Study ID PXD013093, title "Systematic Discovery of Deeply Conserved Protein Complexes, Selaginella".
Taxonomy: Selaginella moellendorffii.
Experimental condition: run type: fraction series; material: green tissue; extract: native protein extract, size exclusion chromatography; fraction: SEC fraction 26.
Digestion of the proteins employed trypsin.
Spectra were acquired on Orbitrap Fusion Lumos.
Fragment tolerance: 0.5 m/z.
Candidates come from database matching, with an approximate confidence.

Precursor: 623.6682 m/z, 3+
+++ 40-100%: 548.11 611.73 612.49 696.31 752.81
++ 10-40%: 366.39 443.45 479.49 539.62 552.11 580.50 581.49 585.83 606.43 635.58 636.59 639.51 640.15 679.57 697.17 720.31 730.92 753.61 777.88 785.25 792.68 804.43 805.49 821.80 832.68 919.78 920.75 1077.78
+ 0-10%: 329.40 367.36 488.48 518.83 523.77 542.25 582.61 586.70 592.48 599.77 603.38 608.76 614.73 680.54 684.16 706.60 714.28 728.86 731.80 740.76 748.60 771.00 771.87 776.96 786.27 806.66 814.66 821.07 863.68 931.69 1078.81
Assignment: DLHLINWNALVHNPGR 0.99
PTMs: none | Calculated monoisotopic mass: 1867.9805 Da | Precursor error: +1.2 ppm | Share of listed intensity explained: 46% | Bonds covered: 11 of 15 | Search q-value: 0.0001 | Stretches of unproven order: D1-L2, W7-N8, P14-R16
Peak labels:
329.40 y3
366.39 b3
367.36 b3 isotope
443.45 y4
479.49 b4
539.62 b9^2
548.11 y14^3
580.50 y5
581.49 y5 isotope
592.48 b5
639.51 y11^2
679.57 y6
680.54 y6 isotope
696.31 y12^2
706.60 b6
714.28 b12^2
752.81 y13^2
771.00 b13^2
792.68 y7
821.07 y14^2
863.68 y8
1077.78 b9
1078.81 b9 isotope